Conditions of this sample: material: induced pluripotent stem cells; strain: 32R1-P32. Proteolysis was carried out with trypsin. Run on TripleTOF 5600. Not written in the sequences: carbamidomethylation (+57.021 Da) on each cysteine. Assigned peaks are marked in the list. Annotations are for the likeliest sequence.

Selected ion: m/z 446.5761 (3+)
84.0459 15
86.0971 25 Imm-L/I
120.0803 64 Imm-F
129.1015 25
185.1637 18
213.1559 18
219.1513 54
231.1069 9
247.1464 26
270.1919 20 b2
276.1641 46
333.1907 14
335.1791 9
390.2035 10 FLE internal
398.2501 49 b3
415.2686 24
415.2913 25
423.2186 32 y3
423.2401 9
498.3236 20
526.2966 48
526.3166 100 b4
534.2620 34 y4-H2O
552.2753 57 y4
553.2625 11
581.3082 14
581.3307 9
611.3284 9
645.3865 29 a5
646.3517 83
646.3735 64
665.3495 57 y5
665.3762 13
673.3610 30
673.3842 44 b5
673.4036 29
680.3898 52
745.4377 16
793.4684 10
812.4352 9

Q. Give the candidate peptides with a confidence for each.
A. RLQQFLEFKE, 0.99

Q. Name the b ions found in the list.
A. b2, b3, b4 and b5.

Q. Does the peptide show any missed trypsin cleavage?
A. The chain stayed uncut after R1 and K9, which makes 2.